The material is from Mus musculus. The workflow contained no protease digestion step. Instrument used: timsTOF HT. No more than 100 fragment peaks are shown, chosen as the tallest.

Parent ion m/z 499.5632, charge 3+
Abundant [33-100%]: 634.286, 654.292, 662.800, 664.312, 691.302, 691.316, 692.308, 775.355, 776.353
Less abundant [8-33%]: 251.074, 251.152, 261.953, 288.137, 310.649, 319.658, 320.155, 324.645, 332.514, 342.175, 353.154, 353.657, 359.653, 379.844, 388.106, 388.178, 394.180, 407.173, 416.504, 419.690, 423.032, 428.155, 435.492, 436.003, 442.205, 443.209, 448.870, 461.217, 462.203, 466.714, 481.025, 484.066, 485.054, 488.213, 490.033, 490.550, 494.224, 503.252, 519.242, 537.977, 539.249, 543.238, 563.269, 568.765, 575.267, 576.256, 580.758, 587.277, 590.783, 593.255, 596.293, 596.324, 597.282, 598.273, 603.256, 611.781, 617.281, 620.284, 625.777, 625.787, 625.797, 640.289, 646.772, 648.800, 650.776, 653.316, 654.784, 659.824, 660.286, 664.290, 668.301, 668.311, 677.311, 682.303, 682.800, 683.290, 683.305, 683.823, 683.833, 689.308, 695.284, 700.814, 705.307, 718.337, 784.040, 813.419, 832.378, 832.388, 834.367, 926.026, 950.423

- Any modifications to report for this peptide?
  Negative.

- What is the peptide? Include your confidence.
  MKSGNFGGSRNMGGP
How sure: 99%

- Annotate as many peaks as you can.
  718.337	y7
775.355	y8
388.178	y8²⁺
832.378	y9
568.765	b11²⁺
634.286	b12²⁺
662.800	b13²⁺
691.302	b14²⁺
324.645	b6-NH3²⁺
705.307	b7-NH3
353.154	b7-NH3²⁺
625.777	b12-NH3²⁺
654.292	b13-NH3²⁺
682.303	b14-H2O²⁺
682.800	b14-NH3²⁺
683.305	b14-NH3²⁺ M+1
776.353	y8 M+1

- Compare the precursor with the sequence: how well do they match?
  The expected m/z is 499.5626, making the error +1.2 ppm.

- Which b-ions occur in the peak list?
  b11, b12, b13 and b14.

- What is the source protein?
  Heterogeneous nuclear ribonucleoproteins A2/B1 (Hnrnpa2b1, O88569), residues 316 to 330.